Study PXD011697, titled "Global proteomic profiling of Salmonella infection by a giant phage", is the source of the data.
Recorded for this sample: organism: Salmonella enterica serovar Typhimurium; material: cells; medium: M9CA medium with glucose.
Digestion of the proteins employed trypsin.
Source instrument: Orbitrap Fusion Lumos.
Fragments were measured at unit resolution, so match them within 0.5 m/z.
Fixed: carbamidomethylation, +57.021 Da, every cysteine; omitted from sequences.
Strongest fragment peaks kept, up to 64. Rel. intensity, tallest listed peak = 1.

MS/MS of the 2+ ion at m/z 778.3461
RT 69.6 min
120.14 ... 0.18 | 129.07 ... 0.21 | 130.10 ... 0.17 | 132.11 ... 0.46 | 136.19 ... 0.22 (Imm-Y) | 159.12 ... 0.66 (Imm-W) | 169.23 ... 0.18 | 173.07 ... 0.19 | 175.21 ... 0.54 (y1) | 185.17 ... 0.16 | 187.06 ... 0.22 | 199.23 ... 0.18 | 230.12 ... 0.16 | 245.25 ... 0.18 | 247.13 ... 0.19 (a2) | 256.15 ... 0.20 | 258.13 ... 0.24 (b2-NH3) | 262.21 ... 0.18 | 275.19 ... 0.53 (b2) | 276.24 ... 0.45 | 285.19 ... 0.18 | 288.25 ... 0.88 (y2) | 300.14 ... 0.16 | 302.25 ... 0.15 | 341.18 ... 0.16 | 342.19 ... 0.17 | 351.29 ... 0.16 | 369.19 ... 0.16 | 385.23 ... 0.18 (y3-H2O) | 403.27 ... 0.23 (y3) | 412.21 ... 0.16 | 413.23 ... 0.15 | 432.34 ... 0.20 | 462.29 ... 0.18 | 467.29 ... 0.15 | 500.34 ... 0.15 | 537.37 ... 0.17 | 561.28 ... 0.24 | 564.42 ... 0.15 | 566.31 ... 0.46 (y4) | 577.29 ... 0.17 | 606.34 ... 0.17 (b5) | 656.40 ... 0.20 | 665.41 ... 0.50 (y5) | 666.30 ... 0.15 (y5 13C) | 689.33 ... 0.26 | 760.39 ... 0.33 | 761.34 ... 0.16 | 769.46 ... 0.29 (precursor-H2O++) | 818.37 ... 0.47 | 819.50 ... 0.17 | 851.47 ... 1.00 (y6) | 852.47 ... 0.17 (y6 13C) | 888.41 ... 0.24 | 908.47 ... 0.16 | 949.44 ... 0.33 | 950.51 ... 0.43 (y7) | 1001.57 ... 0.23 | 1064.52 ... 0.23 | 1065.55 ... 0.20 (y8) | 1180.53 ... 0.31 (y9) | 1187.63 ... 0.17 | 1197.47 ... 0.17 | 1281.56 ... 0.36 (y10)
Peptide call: NCTDDVWVYDLR, high, 99%
Theoretical neutral mass: 1554.6773 Da
Share of listed intensity explained: 46%
Bond coverage: 10 of 11
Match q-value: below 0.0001
Precursor neutral mass: 1554.678 Da